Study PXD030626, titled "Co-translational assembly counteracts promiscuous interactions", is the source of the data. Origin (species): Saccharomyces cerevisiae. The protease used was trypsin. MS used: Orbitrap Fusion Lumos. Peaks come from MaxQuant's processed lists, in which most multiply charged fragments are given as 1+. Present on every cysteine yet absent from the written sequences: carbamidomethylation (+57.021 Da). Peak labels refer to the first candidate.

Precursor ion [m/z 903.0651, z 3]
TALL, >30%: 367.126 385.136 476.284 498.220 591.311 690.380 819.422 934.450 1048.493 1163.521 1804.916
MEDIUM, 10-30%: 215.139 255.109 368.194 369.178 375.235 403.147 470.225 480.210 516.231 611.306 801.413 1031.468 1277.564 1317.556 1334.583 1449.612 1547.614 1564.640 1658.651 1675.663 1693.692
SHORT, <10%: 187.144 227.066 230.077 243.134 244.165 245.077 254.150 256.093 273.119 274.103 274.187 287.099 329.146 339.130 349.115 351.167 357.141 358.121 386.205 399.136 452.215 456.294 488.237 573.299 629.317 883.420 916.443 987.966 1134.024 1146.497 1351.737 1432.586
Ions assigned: 274.187 (y2); 375.235 (y3); 476.284 (y4); 591.311 (y5); 690.380 (y6); 819.422 (y7); 934.450 (y8); 1048.493 (y9); 1163.521 (y10); 1277.564 (y11); 1334.583 (y12); 1449.612 (y13); 1564.640 (y14); 1693.692 (y15); 245.077 (b2); 403.147 (b4); 516.231 (b5); 629.317 (b6); 573.299 (y5-H2O); 801.413 (y7-H2O); 916.443 (y8-H2O); 1031.468 (y9-NH3); 1146.497 (y10-NH3); 1317.556 (y12-NH3); 1432.586 (y13-NH3); 1547.614 (y14-NH3); 1675.663 (y15-H2O); 227.066 (b2-H2O); 385.136 (b4-H2O); 498.220 (b5-H2O); 611.306 (b6-H2O); 883.420 (b9-H2O); 274.103 (a3); 488.237 (a5); 187.144 (TI-CO internal); 215.139 (TI internal); 230.077 (ND internal); 243.134 (IE internal); 255.109 (NGT-H2O internal); 273.119 (NGT internal); 287.099 (DGN internal); 386.205 (INGT internal)
Peptide call: EDGTIINGTIEDDGNDNDEVDTTVR [confident, 99%]
PTMs: none | Theoretical neutral mass: 2706.1740 Da | Share of listed intensity explained: 79% | Backbone bonds with an ion: 18 of 24 | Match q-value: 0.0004 | Protein: Nucleolar protein NET1 (NET1, P47035) | Taxon: Saccharomyces cerevisiae